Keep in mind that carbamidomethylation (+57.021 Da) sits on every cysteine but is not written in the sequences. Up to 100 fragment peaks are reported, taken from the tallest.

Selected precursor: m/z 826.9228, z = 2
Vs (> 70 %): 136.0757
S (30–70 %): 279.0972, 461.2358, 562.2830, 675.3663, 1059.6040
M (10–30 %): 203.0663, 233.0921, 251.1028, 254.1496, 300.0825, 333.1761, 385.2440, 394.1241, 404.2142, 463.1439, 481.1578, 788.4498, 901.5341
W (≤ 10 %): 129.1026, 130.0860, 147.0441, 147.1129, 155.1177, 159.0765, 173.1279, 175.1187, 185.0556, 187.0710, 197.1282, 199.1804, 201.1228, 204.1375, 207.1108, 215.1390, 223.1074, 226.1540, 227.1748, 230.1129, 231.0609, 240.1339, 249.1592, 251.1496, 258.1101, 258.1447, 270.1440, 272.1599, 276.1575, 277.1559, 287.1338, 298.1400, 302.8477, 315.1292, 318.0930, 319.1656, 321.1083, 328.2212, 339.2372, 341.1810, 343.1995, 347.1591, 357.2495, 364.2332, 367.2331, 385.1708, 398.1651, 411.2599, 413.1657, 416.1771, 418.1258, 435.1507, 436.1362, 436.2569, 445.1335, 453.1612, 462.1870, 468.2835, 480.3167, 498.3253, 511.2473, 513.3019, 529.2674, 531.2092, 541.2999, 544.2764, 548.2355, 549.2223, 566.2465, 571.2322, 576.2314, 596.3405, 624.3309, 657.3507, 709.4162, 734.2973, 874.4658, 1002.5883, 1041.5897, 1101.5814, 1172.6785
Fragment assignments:
129.10	y1-H2O
130.09	y1-NH3
136.08	Imm-Y
147.11	y1
159.08	internal-GT
173.13	internal-SI-CO
185.06	internal-DS-H2O
187.07	internal-GE
197.13	internal-TI-H2O
199.18	internal-II-CO
201.12	internal-SI
203.07	internal-DS
215.14	internal-TI
227.17	internal-II
230.11	internal-TGA
231.06	internal-DD
251.10	a2
254.15	internal-IGT-H2O
258.11	internal-AGE
258.14	y2-H2O
272.16	internal-IGT
276.16	y2
279.10	b2
287.13	internal-TGAG
300.08	internal-DDS-H2O
315.13	internal-GAGE
318.09	internal-DDS
328.22	internal-TII
333.18	y3
343.20	internal-LTGA
385.24	internal-IGTI
394.12	b3
404.21	y4
453.16	a4
461.24	y5
463.14	b4-H2O
481.16	b4
544.28	y6-H2O
562.28	y6
576.23	b5-H2O
657.35	y7-H2O
675.37	y7
734.30	b7-H2O
788.45	y8
901.53	y9
1002.59	y10
1041.59	y11-H2O
1059.60	y11
1172.68	y12
Shortlist: {"YDDSIGTIILTGAGEK": "very high, 99%"}
Mods: none
Mass error: +0.3 ppm
Bonds covered: 14 of 15
Source protein: 1,4-dihydroxy-2-naphthoyl-CoA synthase (menB, B4EZ40)
Location: 65-80
Taxon: Proteus mirabilis
Order not shown by the fragments: Y1-D2

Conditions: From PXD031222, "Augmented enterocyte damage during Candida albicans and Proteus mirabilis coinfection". The study's record names Candida albicans and Proteus mirabilis HI4320. Experimental condition: strain: HI4320; medium: KBM cell culture medium; treatment: none (unconditioned medium); time: 5 h. The protease used was trypsin. Recorded on Q Exactive HF.